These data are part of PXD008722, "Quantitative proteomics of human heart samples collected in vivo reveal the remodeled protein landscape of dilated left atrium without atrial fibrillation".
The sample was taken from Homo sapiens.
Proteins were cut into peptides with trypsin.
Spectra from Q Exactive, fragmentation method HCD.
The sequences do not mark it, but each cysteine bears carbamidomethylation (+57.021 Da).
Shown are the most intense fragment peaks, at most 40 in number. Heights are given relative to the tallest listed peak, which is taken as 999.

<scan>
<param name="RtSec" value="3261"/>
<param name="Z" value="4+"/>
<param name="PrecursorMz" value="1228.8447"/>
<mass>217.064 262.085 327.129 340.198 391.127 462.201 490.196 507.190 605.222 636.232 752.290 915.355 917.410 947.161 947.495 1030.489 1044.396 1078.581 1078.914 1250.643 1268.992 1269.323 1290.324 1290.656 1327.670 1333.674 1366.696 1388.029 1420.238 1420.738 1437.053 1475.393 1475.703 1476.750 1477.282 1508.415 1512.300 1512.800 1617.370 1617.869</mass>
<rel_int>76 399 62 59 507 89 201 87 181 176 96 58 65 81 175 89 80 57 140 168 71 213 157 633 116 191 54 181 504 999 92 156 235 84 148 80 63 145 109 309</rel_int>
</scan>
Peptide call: M(ox)NEVDFYEPFM(ox)DEPIAIPNKPYTEEELVEFVKEHQRPTLR (probable, 90%)
Chemical formula: C221H331N53O70S2 | Calculated monoisotopic mass: 4911.3412 Da | Error: +1.7 ppm | Matched intensity: 75% | Bonds covered: 11 of 39
Fragment ions: 1420.738 y23++ isotope | 1290.656 y32+++ isotope | 391.127 b3 | 1420.238 y23++ | 262.085 b2 | 1617.869 y27++ isotope | 490.196 b4 | 605.222 b5 | 636.232 int(PFM(ox)DE) | 947.495 y23+++ isotope | 1250.643 y20++ | 1290.324 y32+++ | 1512.800 y25++ isotope | 1078.914 y27+++ isotope | 1617.370 y27++ | 752.290 b6 | 462.201 a4 | 507.190 int(PFM(ox)D) | 947.161 y23+++ | 1044.396 b8 | 1512.300 y25++ | 327.129 b3-CH4SO | 340.198 int(PNK) | 915.355 b7 | 1078.581 y27+++